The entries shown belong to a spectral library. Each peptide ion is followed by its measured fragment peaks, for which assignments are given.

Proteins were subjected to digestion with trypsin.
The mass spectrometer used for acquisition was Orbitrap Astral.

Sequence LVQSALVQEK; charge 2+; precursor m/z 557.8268
129.102 9 y1-H2O
147.112 9 y1
175.119 6
185.164 100 a2
213.159 41 b2
216.097 6 internal QS
228.133 11 internal VQ
276.155 9 y2
302.098 13
312.155 10
341.218 10 b3
355.197 6
383.192 9
386.203 13 y3-H2O
387.187 18 y3-NH3
404.213 19 y3
415.182 7
442.744 55 y8-H2O++
490.261 11
503.282 26 y4
540.314 6
551.287 8
589.329 18
616.364 12 y5
687.402 17 y6
702.413 11
774.434 60 y7
815.496 7
853.425 6
884.481 10 y8-H2O
885.466 29 y8-NH3
902.493 48 y8
1001.566 9 y9
Match probability: 99%